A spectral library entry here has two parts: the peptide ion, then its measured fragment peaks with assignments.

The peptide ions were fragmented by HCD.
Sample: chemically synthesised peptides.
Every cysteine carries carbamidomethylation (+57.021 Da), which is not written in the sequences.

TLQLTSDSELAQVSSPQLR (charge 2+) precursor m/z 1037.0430
101.070|12 immonium Q; 175.119|12 y1; 187.143|11 a2; 215.139|14 b2; 242.149|10 LQ internal; 288.201|4 y2;
325.187|8 b3-H2O; 343.198|45 b3; 428.282|5; 456.280|19 b4; 502.180|4; 513.314|68 y4;
539.320|6 b5-H2O; 557.330|13 b5; 600.346|51 y5; 626.355|4 b6-H2O; 687.379|100 y6; 741.381|7 b7-H2O;
759.383|12 b7; 786.446|48 y7; 817.390|4; 828.413|4 b8-H2O; 832.368|4; 846.421|7 b8;
914.509|50 y8; 920.979|11 y17-H2O++; 929.981|6 y17++; 939.451|4; 957.449|11 b9-H2O; 975.465|12 b9;
984.021|12; 985.543|59 y9; 1004.555|10; 1018.485|7; 1019.015|5; 1027.478|5;
1028.028|17; 1028.508|16; 1046.514|4; 1070.535|8 b10-H2O; 1088.547|14 b10; 1098.629|32 y10;
1141.589|8; 1142.562|4 b11-NH3; 1159.579|15 b11; 1227.677|18 y11; 1269.630|4 b12-H2O; 1270.621|5 b12-NH3;
1287.643|5 b12; 1314.701|23 y12; 1386.708|12 b13; 1398.588|4; 1406.640|4; 1429.728|18 y13;
1473.763|5; 1498.711|4; 1516.756|49 y14; 1542.758|4 b15-H2O; 1545.671|4; 1546.660|5;
1599.801|4 y15-H2O; 1617.806|44 y15; 1730.882|13 y16; 1731.926|9
Probability: 0.99

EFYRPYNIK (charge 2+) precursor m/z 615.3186
112.087|3 immonium R-NH3; 120.081|15 immonium F; 129.102|40 y1-H2O; 130.086|45 y1-NH3; 136.076|29 immonium Y; 147.113|54 y1;
200.139|7; 231.113|22; 233.129|13 PY-CO internal; 242.186|3 y2-H2O; 249.123|51 a2; 259.107|5 b2-H2O;
260.197|17 y2; 261.124|7 PY internal; 277.118|9 b2; 278.150|5; 289.640|4 b4-H2O++; 303.145|15;
320.172|4 YR internal; 330.146|4; 347.172|3 b5++; 357.213|4 y3-NH3; 374.240|7 y3; 375.166|26 PYN internal;
389.230|4; 422.172|3 b3-H2O; 460.255|4; 467.241|3 FYR internal; 486.244|3; 488.250|3 PYNI internal;
531.267|8 RPYN internal; 550.277|3; 550.798|5 y8++; 568.287|5 a4; 578.272|36 b4-H2O; 596.283|25 b4;
606.313|6 p-H2O++; 634.356|14 y5; 666.336|3; 694.331|14; 773.434|7 y6-NH3; 779.422|4;
790.461|5 y6; 810.394|8; 825.428|4; 828.405|18 a6; 838.388|17 b6-H2O; 841.401|9;
856.400|20 b6; 873.423|4; 899.441|4; 924.433|5; 925.426|6; 926.467|6;
936.498|9 y7-NH3; 942.447|31 a7; 952.432|20 b7-H2O; 953.505|17; 954.538|8; 970.443|100 b7;
1037.520|7; 1055.531|46 a8; 1083.534|7 b8; 1100.566|9
Probability: 0.99

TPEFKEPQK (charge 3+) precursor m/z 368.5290
120.081|4 immonium F; 129.102|32 y1-H2O; 130.086|9 y1-NH3; 147.113|15 y1; 153.102|5; 171.113|11 a2;
181.097|4 b2-H2O; 186.616|8 y3++; 195.113|4; 199.108|30 b2; 209.092|3 PE-H2O internal; 226.119|16 PQ internal;
227.102|32 PE internal; 240.134|5; 244.129|3; 249.123|4; 257.161|4 y2-H2O; 258.145|9 y2-NH3;
275.172|4 y2; 276.171|8 FK internal; 302.160|6 b5++; 307.152|7; 315.185|3 y5++; 316.158|15;
328.150|5 b3; 328.843|8; 329.507|3; 334.847|100 y8+++; 337.187|6; 347.851|3;
354.215|4 y3-H2O; 355.199|3 y3-NH3; 362.526|3 p-H2O+++; 364.684|3; 372.224|62 y3; 373.235|9;
374.171|9 PEF internal; 387.203|3 EFK-H2O internal; 388.719|15 y6++; 405.214|5 EFK internal; 415.209|3 b7++; 420.200|3;
428.714|5; 435.724|4; 437.719|7; 444.235|30 y7-H2O++; 453.240|10 y7++; 475.218|3 b4;
483.256|15 y4-H2O; 492.761|6 y8-H2O++; 493.257|9 y8-NH3++; 498.235|3; 501.267|12 y4; 501.767|88 y8++;
516.246|9; 534.256|6 EFKE internal; 613.298|9; 629.363|11 y5; 630.354|4; 631.309|11 PEFKE internal;
759.401|3 y6-NH3; 776.431|25 y6; 856.422|3; 905.473|12 y7
Probability: 0.99

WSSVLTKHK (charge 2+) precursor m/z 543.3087
110.071|4 immonium H; 120.080|4; 129.102|28 y1-H2O; 130.064|6; 130.086|6 y1-NH3; 132.080|5;
136.075|6; 147.113|22 y1; 159.092|29 immonium W; 175.118|7; 199.180|4; 246.124|6 a2;
257.091|9; 266.160|7 y2-H2O; 274.119|14 b2; 284.172|11 y2; 343.140|8 b3-H2O; 397.747|6 y7-H2O++;
406.752|10 y7++; 430.221|4; 442.207|4 b4-H2O; 450.271|6 y8++; 451.747|4; 469.253|6;
470.222|6; 470.743|4; 479.225|5; 487.252|3; 489.258|19; 490.253|4;
507.253|4; 510.766|6; 511.264|6; 513.314|9 y4; 513.759|4; 514.753|7;
515.180|4; 515.262|7; 516.778|4; 520.783|6; 521.760|7; 524.773|3;
525.294|9; 525.794|27; 533.782|14; 534.307|51 p-H2O++; 534.800|100 p-NH3++; 537.938|5;
626.402|16 y5; 696.372|5; 725.471|8 y6; 735.381|5; 794.487|3 y7-H2O; 802.446|4 b7;
812.500|34 y7; 838.353|4; 881.515|4 y8-H2O; 899.529|22 y8; 911.521|4; 912.464|3;
921.498|8 b8-H2O; 937.508|5; 939.463|4; 957.504|9
Probability: 0.99